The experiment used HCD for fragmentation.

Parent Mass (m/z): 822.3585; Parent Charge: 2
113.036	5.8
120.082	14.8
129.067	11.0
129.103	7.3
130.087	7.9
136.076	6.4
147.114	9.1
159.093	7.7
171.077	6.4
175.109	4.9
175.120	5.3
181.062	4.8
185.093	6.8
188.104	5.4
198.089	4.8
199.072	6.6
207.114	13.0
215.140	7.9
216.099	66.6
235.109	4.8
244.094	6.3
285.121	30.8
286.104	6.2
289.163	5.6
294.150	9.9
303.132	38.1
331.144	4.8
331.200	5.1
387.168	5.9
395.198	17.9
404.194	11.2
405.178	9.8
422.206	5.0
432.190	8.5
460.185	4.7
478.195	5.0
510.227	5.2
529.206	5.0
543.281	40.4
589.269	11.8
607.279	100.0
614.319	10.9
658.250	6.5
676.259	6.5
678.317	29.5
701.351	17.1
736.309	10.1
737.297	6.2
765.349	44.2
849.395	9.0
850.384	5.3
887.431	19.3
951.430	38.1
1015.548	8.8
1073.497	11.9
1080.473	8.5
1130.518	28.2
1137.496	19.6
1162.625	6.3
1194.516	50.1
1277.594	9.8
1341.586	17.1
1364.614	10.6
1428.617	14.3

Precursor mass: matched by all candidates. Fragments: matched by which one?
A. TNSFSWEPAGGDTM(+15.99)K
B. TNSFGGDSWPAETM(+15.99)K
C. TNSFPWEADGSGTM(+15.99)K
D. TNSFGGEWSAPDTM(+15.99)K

It is D, TNSFGGEWSAPDTM(+15.99)K. Matching the b and y ions to the spectrum gives 9 for A, 10 for B, 8 for C and 15 for D.

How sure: secure
Assigned peaks: [(120.08, "immonium F"), (129.10, "y1-H2O"), (130.09, "y1-NH3"), (147.11, "y1"), (159.09, "immonium W"), (188.10, "a2"), (198.09, "b2-H2O"), (199.07, "b2-NH3"), (207.11, "internal-SF-CO"), (216.10, "b2"), (235.11, "internal-SF"), (244.09, "internal-GGE"), (285.12, "b3-H2O"), (286.10, "b3-NH3"), (294.15, "y2"), (303.13, "b3"), (331.20, "y3-CH4SO"), (395.20, "y3"), (432.19, "b4-H2O"), (460.19, "internal-GEWS"), (510.23, "y4"), (543.28, "y5-CH4SO"), (589.27, "y5-H2O"), (607.28, "y5"), (614.32, "y6-CH4SO"), (676.26, "b7-NH3"), (678.32, "y6"), (701.35, "y7-CH4SO"), (765.35, "y7"), (887.43, "y8-CH4SO"), (951.43, "y8"), (1073.50, "y10-CH4SO"), (1080.47, "y9"), (1130.52, "y11-CH4SO"), (1137.50, "y10"), (1194.52, "y11"), (1277.59, "y12-CH4SO"), (1341.59, "y12"), (1364.61, "y13-CH4SO"), (1428.62, "y13")]